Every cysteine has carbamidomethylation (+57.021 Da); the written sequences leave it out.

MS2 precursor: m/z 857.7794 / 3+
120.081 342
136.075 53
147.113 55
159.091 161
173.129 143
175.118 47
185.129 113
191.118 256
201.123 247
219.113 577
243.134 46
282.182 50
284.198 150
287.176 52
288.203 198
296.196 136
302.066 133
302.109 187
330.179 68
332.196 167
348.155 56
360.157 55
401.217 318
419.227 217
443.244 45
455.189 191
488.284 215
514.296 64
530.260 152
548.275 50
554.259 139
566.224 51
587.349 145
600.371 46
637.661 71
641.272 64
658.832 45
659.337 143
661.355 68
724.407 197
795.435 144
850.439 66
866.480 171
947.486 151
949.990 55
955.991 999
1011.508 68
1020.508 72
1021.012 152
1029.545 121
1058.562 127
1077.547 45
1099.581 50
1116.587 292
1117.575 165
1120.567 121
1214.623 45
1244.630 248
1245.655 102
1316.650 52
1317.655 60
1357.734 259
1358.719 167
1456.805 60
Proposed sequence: FALSLEPNNEVLQSYAAHVAELR
Probability: 0.99
Formula: C115H179N31O36; Neutral mass: 2570.316 Da; Order not fixed by the main ion series: F1-A2, P7-N8, N9-E10, A20-E21
Annotation:
120.081 342 F immonium
136.075 53 Y immonium
147.113 55 ?
159.091 161 ?
173.129 143 internal LS-28
175.118 47 y1
185.129 113 internal AL
191.118 256 a2
201.123 247 internal LS
219.113 577 b2
243.134 46 internal LE
282.182 50 ?
284.198 150 ?
287.176 52 ?
288.203 198 y2
296.196 136 ?
302.066 133 ?
302.109 187 ?
330.179 68 ?
332.196 167 b3
348.155 56 ?
360.157 55 ?
401.217 318 b4-18
419.227 217 b4
443.244 45 ?
455.189 191 internal EPNN
488.284 215 y4
514.296 64 b5-18
530.260 152 ?
548.275 50 ?
554.259 139 internal PNNEV
566.224 51 ?
587.349 145 y5
600.371 46 ?
637.661 71 ?
641.272 64 ?
658.832 45 ?
659.337 143 ?
661.355 68 b6
724.407 197 y6
795.435 144 y7
850.439 66 y15^2+
866.480 171 y8
947.486 151 y17-17^2+
949.990 55 ?
955.991 999 y17^2+
1011.508 68 y18-18^2+
1020.508 72 y18^2+
1021.012 152 y18^2+ M+1
1029.545 121 y9
1058.562 127 ?
1077.547 45 ?
1099.581 50 ?
1116.587 292 y10
1117.575 165 ?
1120.567 121 y20^2+
1214.623 45 ?
1244.630 248 y11
1245.655 102 ?
1316.650 52 ?
1317.655 60 ?
1357.734 259 y12
1358.719 167 ?
1456.805 60 y13

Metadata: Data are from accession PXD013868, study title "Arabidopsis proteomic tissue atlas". Sample source (organism): Arabidopsis thaliana. Experimental condition: strain: Columbia-0; genotype: wild type. Protein cleavage by trypsin. The measurements used Q Exactive HF as the mass spectrometer and HCD for fragmentation.